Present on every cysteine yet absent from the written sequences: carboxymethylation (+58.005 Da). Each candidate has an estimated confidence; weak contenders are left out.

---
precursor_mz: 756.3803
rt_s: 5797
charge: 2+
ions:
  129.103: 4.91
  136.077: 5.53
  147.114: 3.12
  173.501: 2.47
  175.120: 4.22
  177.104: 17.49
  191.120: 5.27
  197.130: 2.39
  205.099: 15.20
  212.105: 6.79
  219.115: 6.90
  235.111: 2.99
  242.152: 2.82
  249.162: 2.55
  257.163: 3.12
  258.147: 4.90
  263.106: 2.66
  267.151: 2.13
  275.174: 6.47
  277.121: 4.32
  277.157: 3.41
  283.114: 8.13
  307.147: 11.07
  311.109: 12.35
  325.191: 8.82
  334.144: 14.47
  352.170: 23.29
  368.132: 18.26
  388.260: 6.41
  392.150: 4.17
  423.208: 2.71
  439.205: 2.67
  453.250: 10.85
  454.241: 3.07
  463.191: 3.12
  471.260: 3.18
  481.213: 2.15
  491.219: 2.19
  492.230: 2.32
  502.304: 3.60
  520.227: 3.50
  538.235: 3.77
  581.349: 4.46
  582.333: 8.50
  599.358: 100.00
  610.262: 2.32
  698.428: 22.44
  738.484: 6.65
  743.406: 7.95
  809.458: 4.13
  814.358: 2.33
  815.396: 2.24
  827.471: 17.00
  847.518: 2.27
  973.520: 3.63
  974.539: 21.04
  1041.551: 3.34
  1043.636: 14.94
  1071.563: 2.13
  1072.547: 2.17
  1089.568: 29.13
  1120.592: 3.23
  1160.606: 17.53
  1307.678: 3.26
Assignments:
y1: 147.114
y2: 275.174
y3: 388.260
y4: 502.304
y5: 599.358
y6: 698.428
y7: 827.471
y8: 974.539
y9: 1089.568
y10: 1160.606
y11: 1307.678
b2: 205.099
b3: 352.170
b4: 423.208
b5: 538.235
y1-H2O: 129.103
y2-H2O: 257.163
y2-NH3: 258.147
y5-NH3: 582.333
y7-H2O: 809.458
y9-H2O: 1071.563
y9-NH3: 1072.547
b5-H2O: 520.227
a2: 177.104
int FA-CO: 191.120
int VP: 197.130
int PN: 212.105
int FA: 219.115
int DF-CO: 235.111
int LQ: 242.152
int DF: 263.106
int FE: 277.121
int PNL: 325.191
int FAD: 334.144
int DFE: 392.150
int PNLQ: 453.250
int ADFE: 463.191
int FFAD: 481.213
int DFEV: 491.219
Best hit: GFFADFEVPNLQK
Estimated probability: 0.99
Modified residues: none | Calculated monoisotopic mass: 1510.7456 Da | Matched intensity: 75% | Stretches of unproven order: G1-F2

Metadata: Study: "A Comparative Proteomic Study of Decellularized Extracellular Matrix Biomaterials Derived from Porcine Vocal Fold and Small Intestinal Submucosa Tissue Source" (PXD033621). Organism: Sus scrofa. Sample conditions: material: small intestinal submucosa; treatment: decellularized (commercial). Proteolysis was carried out with trypsin. Run on Orbitrap Fusion.